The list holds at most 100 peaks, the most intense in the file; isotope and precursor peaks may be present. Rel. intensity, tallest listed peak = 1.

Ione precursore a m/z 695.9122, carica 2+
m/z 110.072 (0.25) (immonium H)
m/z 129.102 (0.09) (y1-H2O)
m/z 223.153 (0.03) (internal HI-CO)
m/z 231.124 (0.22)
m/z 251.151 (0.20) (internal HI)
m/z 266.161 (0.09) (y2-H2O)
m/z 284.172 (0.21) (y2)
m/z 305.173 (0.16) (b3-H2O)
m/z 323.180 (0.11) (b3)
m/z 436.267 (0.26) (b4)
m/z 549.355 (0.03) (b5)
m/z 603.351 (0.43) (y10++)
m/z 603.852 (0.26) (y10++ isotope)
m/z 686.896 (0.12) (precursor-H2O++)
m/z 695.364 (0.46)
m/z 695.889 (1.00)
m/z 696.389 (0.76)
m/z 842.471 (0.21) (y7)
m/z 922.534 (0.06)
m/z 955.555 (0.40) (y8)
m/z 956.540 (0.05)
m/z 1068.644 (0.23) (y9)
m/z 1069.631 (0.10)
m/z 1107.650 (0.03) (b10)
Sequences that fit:
1. GKHIITSKIEHK: 0.45
2. GKHLITSKIEHK: 0.45
The I/L forms fit the peaks equally well.
Neutral mass: 1389.810 Da

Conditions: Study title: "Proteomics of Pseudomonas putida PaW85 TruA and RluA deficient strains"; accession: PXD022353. Organism of origin: Pseudomonas putida KT2440. Proteins were subjected to digestion with trypsin. Acquisition instrument: LTQ Orbitrap XL.